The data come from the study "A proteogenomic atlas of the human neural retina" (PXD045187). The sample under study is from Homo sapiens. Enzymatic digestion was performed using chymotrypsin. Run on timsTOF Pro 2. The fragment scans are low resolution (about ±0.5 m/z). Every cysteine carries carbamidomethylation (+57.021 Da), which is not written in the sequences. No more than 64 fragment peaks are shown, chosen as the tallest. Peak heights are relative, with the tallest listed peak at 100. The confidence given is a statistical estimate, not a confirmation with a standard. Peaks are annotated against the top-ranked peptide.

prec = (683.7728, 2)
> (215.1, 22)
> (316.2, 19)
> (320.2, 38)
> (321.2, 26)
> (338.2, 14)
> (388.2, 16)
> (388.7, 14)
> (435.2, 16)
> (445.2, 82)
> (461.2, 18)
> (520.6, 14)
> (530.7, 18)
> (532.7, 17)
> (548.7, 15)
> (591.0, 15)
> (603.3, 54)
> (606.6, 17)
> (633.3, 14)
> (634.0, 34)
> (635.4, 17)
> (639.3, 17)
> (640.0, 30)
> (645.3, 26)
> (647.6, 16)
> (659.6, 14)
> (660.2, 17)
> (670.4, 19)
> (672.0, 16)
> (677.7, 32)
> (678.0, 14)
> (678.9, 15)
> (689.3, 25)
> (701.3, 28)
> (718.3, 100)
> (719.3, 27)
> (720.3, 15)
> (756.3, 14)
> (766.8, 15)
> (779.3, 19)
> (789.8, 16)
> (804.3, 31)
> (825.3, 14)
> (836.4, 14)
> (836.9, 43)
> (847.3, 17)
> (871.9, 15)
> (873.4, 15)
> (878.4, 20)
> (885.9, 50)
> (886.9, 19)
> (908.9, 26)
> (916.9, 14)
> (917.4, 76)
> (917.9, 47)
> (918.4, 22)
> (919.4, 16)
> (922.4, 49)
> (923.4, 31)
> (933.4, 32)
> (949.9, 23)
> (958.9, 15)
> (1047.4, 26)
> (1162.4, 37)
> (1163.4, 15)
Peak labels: 320.2: y2 +DW, 435.2: y3 +D, 825.3: y6 +FDQ, 922.4: y7 +P, 445.2: b4, 689.3: b6 +PF, 804.3: b7 +D, 1047.4: b9 +QD, 1162.4: b10 +D, 660.2: y5-H2O, 923.4: y7 M+1, 1163.4: b10 M+1
Potential peptides:
#1 SIEDPFDQDDW 99%
Modifications: none
Theoretical neutral mass: 1365.5361 Da
Precursor error: -3.7 ppm
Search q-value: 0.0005
Specificity: one end was not made by the enzyme